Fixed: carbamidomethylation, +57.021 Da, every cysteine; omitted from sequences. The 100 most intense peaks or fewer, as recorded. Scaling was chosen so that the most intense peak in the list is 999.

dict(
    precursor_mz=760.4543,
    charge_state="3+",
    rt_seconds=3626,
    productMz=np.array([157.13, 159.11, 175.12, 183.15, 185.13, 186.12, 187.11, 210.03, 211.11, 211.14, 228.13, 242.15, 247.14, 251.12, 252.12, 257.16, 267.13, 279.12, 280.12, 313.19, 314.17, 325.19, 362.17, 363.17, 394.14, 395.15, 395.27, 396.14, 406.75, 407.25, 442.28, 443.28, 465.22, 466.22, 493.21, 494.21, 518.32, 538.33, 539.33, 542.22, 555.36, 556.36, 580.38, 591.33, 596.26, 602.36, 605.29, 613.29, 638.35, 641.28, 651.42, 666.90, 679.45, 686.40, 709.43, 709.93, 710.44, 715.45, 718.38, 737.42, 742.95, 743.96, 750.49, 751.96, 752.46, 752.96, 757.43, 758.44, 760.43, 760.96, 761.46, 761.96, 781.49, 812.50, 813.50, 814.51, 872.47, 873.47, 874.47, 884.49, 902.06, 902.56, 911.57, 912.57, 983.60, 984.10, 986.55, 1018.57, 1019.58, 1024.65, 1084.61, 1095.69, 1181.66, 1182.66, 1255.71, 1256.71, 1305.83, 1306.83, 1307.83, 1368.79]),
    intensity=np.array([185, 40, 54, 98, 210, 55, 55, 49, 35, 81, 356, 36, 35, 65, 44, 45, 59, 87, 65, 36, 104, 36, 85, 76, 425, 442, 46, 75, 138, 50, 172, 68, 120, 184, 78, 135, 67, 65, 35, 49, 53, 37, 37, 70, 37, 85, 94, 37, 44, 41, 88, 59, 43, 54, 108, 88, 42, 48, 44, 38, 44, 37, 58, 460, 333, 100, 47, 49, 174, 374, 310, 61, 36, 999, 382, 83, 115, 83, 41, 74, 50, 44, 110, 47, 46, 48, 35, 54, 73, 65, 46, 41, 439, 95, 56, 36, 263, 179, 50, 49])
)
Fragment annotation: 175.12 [y1 +R], 602.36 [y5], 715.45 [y6 +L], 812.50 [y7 +P], 406.75 [y7²⁺], 911.57 [y8 +V], 1024.65 [y9 +L], 1095.69 [y10 +A], 1305.83 [y12 +PL], 781.49 [y15²⁺ +AGK], 902.06 [y18²⁺ +GAI], 983.60 [y19²⁺ +Y], 185.13 [b2 +AL], 314.17 [b3 +E], 605.29 [b6 +YGA], 718.38 [b7 +I], 1255.71 [b13], 1368.79 [b14 +L], 157.13 [a2], 242.15 [int. GAI], 257.16 [int. AGK], 313.19 [int. GAIA], 325.19 [int. PLN], 395.27 [int. PLAL], 407.25 [y7²⁺ M+1], 813.50 [y7 M+1], 814.51 [y7 M+2], 902.56 [y18²⁺ M+1], 912.57 [y8 M+1], 984.10 [y19²⁺ M+1], 1256.71 [b13 M+1], 1306.83 [y12 M+1], 1307.83 [y12 M+2]
Plausible peptides:
#1 ALEYGAIAGKPLALVPLNLSLR	99%
Molecular formula: C106H179N27O28
Precursor mass error: -0.1 ppm
Cleavages seen: 13 of 21
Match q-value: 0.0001
Observed mass: 2278.341 Da

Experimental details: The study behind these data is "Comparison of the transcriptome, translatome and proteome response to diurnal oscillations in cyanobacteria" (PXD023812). Sample origin: Synechocystis sp. PCC 6803 substr. GT-I. Proteolytic enzyme: trypsin. The instrument was Q Exactive HF, and the fragmentation method was HCD.